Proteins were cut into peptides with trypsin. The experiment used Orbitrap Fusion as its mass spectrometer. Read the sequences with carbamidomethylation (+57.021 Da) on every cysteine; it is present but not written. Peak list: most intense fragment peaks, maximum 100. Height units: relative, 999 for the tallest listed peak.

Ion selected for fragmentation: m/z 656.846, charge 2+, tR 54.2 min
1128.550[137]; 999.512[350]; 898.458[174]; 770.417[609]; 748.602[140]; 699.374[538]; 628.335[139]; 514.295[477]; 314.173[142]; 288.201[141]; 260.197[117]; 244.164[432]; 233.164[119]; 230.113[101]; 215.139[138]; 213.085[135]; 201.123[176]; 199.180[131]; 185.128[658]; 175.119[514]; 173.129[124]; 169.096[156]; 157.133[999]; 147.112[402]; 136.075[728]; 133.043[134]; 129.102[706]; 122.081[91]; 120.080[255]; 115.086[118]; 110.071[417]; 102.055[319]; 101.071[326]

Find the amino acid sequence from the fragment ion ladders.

The precursor, m/z 656.846 with charge state 2+, has neutral mass 1311.677 Da.

Here is the y series, read from the C-terminus and starting from water plus a proton (19.018):
y1 175.119: +156.101 = R
y2 288.201: +113.082 = L/I
y4 514.295: +226.094 = maybe E + P; order not shown
y5 628.335: +114.040 = N
y6 699.374: +71.039 = A
y7 770.417: +71.043 = A
y8 898.458: +128.041 = Q
y9 999.512: +101.054 = T
y10 1128.550: +129.038 = E
From the last y ion up to MH+: 184.13 = maybe A + L/I; order not shown

b series, N-terminal residue first, counted from a proton (1.007):
b2 185.128: +184.121 = maybe A + L/I; order not shown
b3 314.173: +129.045 = E

That gives [184.121 Da]ETQAAN[226.094 Da]LR; these steps do not settle the rest. L = Leu or Ile.

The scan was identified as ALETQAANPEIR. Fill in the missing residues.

184.121 Da is AL, whose residues add up to 184.121.
226.094 Da is PE, whose residues add up to 226.095.
The whole peptide comes to 1311.678 Da, against 1311.677 measured.

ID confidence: firm, 99%
Assigned peaks:
y1	175.119
y2	288.201
y4	514.295
y5	628.335
y6	699.374
y7	770.417
y8	898.458
y9	999.512
y10	1128.550
b2	185.128
b3	314.173
a2	157.133
int(TQ)	230.113
immonium Q	101.071
immonium E	102.055